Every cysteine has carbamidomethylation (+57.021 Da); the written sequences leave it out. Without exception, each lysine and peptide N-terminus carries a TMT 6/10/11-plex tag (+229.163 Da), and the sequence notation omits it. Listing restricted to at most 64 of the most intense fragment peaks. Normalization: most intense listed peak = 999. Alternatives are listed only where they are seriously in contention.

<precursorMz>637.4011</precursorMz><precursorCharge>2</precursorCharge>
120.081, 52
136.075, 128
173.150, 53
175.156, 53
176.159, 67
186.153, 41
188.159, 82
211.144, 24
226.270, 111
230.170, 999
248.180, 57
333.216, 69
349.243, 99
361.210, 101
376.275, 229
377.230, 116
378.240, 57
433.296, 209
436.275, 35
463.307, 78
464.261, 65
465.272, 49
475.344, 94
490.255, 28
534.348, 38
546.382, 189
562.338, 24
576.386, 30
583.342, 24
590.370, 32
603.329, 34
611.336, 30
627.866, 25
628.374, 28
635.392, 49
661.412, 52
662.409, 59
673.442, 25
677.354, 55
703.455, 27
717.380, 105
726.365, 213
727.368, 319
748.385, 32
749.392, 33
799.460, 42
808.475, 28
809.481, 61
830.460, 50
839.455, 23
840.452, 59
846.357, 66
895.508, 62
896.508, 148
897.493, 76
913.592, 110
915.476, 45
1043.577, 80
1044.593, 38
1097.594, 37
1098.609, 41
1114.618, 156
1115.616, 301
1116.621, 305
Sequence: MPLLDVK (0.90)
Modifications: only the fixed ones; Formula: C53[13C]8H106N10[15N]2O14S; Error: -0.4 ppm; Matched intensity: 28%; Bond coverage: 5 of 6; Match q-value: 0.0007; Protein: Small integral membrane protein 29 (SMIM29, Q86T20); Position in protein: 95-101; Organism: Homo sapiens; Measured neutral mass: 1272.788 Da
Assignments: 376.275 is y_1, 475.344 is y_2, 590.370 is y_3, 703.455 is y_4, 913.592 is y_6, 361.210 is b_1, 799.460 is b_5, 333.216 is a_1, 230.170 is cleaved tag

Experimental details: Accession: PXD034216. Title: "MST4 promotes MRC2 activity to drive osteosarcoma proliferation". This one is from Homo sapiens. Sample details: strain: SaOS-2; material: osteosarcoma cells; tmt mix: MST4 overexpression and empty vector control, three replicates each. Proteolysis was carried out with trypsin. Instrument: Orbitrap Fusion, HCD.